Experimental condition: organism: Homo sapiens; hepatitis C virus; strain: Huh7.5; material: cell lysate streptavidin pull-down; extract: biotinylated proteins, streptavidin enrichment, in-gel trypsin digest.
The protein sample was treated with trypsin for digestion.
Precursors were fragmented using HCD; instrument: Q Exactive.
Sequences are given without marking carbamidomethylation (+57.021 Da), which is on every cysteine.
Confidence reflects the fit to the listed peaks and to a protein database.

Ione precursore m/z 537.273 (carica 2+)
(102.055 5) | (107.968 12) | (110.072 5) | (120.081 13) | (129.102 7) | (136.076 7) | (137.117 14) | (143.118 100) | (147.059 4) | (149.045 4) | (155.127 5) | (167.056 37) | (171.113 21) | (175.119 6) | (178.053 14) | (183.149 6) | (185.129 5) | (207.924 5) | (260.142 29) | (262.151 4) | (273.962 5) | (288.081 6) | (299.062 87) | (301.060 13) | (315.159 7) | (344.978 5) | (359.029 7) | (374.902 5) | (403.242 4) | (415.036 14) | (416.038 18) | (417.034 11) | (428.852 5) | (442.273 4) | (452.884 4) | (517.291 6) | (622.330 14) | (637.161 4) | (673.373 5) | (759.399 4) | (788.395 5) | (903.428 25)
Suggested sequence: AVDDGVNTFK(+8) [99%]
Modified residues: a heavy SILAC label on K10
Elemental formula: C40[13C]6H72N10[15N]2O17
Calculated monoisotopic mass: 1072.5280 Da
Share of listed intensity explained: 36%
Order not fixed by the main ion series: A1-V2, G5-V6, T8-F9
Explained peaks: 120.081 -> immonium F | 137.117 -> y1-H2O | 143.118 -> a2 | 155.127 -> y1 | 171.113 -> b2 | 288.081 -> DDG internal | 403.242 -> y3 | 517.291 -> y4 | 673.373 -> y6 | 788.395 -> y7 | 903.428 -> y8